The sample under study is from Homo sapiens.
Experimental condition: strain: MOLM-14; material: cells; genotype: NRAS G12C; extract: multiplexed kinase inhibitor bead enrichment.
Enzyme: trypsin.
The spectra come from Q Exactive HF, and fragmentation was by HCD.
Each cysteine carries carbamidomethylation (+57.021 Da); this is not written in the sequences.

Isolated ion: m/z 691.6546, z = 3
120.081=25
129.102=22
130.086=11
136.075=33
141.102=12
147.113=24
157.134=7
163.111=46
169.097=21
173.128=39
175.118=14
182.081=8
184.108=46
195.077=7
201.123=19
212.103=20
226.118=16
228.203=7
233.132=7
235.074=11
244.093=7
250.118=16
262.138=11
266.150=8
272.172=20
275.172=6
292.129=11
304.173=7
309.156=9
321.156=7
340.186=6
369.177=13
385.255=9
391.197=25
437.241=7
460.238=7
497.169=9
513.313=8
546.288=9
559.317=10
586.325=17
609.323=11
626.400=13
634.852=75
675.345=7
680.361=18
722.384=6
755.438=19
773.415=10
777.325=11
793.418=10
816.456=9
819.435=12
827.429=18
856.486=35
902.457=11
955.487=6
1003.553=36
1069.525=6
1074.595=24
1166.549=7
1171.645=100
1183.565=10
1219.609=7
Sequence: MIQM[Oxidation]AGEIADGM[Oxidation]AYLNANK
Reliability: moderate, 80%
Could also be: M[Oxidation]IQMAGEIADGM[Oxidation]AYLNANK - very weak, 10%
Source protein: Insulin-like growth factor 1 receptor (IGF1R, P08069)
Position in protein: 1112-1130
Protein's organism: Homo sapiens
Annotated peaks, assuming the first:
120.081=25 unassigned
129.102=22 y1-H2O
130.086=11 y1-NH3
136.075=33 Y immonium
141.102=12 unassigned
147.113=24 y1
157.134=7 unassigned
163.111=46 unassigned
169.097=21 unassigned
173.128=39 unassigned
175.118=14 unassigned
182.081=8 unassigned
184.108=46 unassigned
195.077=7 unassigned
201.123=19 unassigned
212.103=20 unassigned
226.118=16 unassigned
228.203=7 unassigned
233.132=7 unassigned
235.074=11 unassigned
244.093=7 unassigned
250.118=16 unassigned
262.138=11 unassigned
266.150=8 unassigned
272.172=20 unassigned
275.172=6 unassigned
292.129=11 unassigned
304.173=7 unassigned
309.156=9 unassigned
321.156=7 unassigned
340.186=6 unassigned
369.177=13 unassigned
385.255=9 unassigned
391.197=25 unassigned
437.241=7 unassigned
460.238=7 unassigned
497.169=9 unassigned
513.313=8 unassigned
546.288=9 unassigned
559.317=10 y5
586.325=17 unassigned
609.323=11 unassigned
626.400=13 unassigned
634.852=75 unassigned
675.345=7 unassigned
680.361=18 unassigned
722.384=6 y6
755.438=19 unassigned
773.415=10 unassigned
777.325=11 b7
793.418=10 y7
816.456=9 unassigned
819.435=12 unassigned
827.429=18 unassigned
856.486=35 unassigned
902.457=11 unassigned
955.487=6 unassigned
1003.553=36 unassigned
1069.525=6 unassigned
1074.595=24 unassigned
1166.549=7 unassigned
1171.645=100 unassigned
1183.565=10 unassigned
1219.609=7 unassigned
Probable co-eluting peptide: NPPAFTELQLPR, 2+, precursor 691.88. Ions: 175.118 y1; 212.103 b2; 272.172 y2; 309.156 b3; 385.255 y3; 513.313 y4; 626.400 y5; 755.438 y6; 856.486 y7; 1003.553 y8; 1074.595 y9; 1171.645 y10